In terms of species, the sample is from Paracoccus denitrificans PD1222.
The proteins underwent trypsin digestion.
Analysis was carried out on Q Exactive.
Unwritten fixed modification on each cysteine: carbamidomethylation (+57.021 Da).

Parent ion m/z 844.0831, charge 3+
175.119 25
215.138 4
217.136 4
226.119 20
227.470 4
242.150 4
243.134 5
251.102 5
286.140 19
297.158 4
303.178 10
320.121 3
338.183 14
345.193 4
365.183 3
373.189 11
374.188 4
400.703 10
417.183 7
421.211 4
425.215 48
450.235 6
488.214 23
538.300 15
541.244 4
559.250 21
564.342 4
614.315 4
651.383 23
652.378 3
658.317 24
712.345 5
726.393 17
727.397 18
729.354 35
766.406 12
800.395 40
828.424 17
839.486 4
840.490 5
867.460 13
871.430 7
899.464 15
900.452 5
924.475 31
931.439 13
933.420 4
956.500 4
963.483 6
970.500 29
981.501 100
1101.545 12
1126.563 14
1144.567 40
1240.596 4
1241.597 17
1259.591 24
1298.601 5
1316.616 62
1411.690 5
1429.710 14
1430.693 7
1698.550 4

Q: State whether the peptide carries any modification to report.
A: Modifications to report: none.

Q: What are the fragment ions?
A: y1 (175.119); internal PQ (226.119); internal AVA (242.150); internal SY (251.102); internal DAV (286.140); internal APQ (297.158); y2 (338.183); internal PQF (373.189); internal MLGD (417.183); y3 (425.215); internal PQFD (488.214); y4 (538.300); internal PQFDA (559.250); y5 (651.383); b6 (658.317); b7 (729.354); y6 (766.406); b8 (828.424); y7 (867.460); b9 (899.464); y8 (924.475); y9-H2O (963.483); b10 (970.500); y9 (981.501); b11 (1101.545); y10-H2O (1126.563); y10 (1144.567); y11 (1259.591); y12-H2O (1298.601); y12 (1316.616); y13-H2O (1411.690); y13 (1429.710)

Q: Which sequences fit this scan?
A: VAPQFDAVAAMLGDYGGTDLLSYR [secure, 99%]

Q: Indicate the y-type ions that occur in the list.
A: y1, y2, y3, y4, y5, y6, y7, y8, y9, y10, y11, y12 and y13.

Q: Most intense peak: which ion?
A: The peak at m/z 981.501 is y9: the last 9 residues (GGTDLLSYR), charge 1+.